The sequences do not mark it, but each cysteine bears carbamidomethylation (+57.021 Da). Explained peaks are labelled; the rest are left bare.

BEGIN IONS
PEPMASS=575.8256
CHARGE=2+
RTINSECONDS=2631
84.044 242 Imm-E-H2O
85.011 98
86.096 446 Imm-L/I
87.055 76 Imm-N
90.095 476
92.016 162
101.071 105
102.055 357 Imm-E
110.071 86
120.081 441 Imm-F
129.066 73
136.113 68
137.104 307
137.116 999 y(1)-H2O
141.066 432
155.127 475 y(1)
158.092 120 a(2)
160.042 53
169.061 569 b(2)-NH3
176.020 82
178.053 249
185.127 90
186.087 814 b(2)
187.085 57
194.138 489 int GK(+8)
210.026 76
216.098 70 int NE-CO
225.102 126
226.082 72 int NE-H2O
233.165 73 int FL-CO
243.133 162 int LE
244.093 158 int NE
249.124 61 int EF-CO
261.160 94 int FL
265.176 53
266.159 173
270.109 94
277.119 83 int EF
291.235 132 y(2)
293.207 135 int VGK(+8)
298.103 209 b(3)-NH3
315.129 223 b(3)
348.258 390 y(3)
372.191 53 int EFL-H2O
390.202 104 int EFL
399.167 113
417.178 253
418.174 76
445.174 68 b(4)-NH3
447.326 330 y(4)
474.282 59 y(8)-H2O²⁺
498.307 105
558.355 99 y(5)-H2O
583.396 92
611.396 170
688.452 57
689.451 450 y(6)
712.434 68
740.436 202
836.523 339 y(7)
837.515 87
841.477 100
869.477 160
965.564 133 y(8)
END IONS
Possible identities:
1. ANEFLEVGK(+8)K(+8) (0.99)
Molecular formula: C39[13C]12H83N9[15N]4O16; Theoretical neutral mass: 1149.6365 Da; Precursor error: +0.2 ppm; Intensity explained: 66%; Bonds covered: 7 of 9; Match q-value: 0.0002; Protein: Eukaryotic translation initiation factor 3 subunit A (EIF3A, Q14152); Protein's organism: Homo sapiens; Measured neutral mass: 1149.637 Da; Residues the ladder does not order: A1-N2, L5-E6

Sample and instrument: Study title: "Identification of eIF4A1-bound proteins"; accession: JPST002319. Organism of origin: Homo sapiens. SILAC labelling (light naive, heavy SBP-eIF4A1); streptavidin pulldown from lysates; pulldowns pooled; LC-MS/MS on Q Exactive. Sample details: strain: HEK293; material: cells; extract: streptavidin pulldown; silac mix: light naive cells vs heavy SBP-tagged eIF4A1-expressing cells. Digestion protease: trypsin. Which instrument? Q Exactive.